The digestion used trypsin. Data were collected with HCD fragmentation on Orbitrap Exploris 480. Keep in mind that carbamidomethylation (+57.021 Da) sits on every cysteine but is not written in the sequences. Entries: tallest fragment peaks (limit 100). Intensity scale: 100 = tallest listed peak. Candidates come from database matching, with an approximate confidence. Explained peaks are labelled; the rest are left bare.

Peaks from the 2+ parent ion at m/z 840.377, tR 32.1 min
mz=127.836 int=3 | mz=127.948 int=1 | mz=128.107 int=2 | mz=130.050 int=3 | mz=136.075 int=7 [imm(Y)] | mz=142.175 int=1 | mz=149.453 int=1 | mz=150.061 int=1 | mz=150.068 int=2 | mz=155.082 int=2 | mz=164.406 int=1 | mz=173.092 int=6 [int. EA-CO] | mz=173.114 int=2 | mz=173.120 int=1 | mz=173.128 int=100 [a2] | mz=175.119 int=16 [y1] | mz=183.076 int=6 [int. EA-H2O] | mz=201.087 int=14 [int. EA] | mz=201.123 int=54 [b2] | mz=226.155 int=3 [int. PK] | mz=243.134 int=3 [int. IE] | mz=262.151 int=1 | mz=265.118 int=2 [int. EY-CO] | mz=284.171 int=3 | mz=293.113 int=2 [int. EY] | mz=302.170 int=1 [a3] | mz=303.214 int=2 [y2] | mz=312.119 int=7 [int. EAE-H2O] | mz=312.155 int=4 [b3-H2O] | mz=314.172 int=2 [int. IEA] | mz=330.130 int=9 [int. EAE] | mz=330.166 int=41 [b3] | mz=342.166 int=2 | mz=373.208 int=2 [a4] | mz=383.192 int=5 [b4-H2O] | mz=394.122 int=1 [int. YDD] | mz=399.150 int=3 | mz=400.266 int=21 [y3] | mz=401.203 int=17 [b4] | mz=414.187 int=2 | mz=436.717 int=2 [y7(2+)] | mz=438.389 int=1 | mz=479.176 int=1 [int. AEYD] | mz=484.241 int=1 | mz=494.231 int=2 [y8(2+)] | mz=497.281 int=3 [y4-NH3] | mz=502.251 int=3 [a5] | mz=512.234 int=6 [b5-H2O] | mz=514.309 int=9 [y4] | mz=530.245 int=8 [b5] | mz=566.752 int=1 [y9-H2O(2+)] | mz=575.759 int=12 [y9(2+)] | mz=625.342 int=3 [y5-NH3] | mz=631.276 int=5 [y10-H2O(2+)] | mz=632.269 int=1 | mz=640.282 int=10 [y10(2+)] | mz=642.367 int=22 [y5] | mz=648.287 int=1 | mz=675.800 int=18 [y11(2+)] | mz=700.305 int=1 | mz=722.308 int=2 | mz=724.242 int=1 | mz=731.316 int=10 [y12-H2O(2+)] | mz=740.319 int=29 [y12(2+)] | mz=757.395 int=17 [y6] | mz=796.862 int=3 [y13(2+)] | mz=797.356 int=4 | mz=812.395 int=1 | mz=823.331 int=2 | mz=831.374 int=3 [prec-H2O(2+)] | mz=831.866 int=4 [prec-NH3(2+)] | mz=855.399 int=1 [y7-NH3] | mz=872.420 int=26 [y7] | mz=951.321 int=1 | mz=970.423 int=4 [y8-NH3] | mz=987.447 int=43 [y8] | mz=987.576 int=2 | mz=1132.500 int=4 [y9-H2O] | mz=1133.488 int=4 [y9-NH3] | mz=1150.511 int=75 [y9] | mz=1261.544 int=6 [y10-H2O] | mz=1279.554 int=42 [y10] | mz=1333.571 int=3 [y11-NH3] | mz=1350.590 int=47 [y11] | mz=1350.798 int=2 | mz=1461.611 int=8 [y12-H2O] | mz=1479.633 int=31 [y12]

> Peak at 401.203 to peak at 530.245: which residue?
The difference is 129.042, which corresponds to glutamate (E), residue mass 129.043.

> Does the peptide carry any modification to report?
The answer is no.

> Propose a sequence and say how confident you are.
{"SIEAEYDDDQNPKR": "99%"}

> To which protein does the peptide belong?
Jacalin-type lectin domain-containing protein (HID58_043530, A0ABQ8BHS9, Brassica napus), residues 33 to 46; number of other genes with the same peptide: 2.